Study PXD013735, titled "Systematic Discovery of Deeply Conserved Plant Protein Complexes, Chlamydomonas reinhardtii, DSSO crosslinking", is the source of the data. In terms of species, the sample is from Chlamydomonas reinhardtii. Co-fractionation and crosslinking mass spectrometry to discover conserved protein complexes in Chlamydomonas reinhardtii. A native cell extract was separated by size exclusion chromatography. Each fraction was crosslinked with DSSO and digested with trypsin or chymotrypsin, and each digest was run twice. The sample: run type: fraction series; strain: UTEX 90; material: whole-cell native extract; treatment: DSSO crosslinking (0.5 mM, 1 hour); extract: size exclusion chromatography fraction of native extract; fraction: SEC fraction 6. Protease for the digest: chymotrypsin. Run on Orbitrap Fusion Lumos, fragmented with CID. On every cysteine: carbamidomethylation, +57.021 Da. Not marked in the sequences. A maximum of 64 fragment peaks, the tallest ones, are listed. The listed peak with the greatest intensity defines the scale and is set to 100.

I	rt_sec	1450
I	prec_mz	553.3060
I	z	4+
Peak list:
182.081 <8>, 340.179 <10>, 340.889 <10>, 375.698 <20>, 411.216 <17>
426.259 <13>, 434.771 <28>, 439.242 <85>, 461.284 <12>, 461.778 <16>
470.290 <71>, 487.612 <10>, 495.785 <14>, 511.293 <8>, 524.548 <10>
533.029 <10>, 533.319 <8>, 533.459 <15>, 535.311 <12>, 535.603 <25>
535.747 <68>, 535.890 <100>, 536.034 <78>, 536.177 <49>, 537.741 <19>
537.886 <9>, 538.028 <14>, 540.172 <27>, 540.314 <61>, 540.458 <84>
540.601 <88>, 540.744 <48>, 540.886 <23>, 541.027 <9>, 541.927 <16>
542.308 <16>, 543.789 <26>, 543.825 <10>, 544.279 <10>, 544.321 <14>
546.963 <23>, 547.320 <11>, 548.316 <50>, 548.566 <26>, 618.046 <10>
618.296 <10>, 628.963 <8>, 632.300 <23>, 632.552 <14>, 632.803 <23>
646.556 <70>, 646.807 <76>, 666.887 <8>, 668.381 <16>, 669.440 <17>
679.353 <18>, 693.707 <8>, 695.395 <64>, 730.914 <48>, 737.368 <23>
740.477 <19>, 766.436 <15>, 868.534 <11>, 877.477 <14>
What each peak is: 666.89 -> y12++, 695.40 -> y13++, 730.91 -> y14++, 487.61 -> y14+++, 766.44 -> y15++, 511.29 -> y15+++, 679.35 -> b7, 340.18 -> b7++, 375.70 -> b8++, 411.22 -> b9++, 693.71 -> b21+++
Shortlist: {"AHIASQAAAGATPAVKERYGKL": "60%", "anything else": "40%"}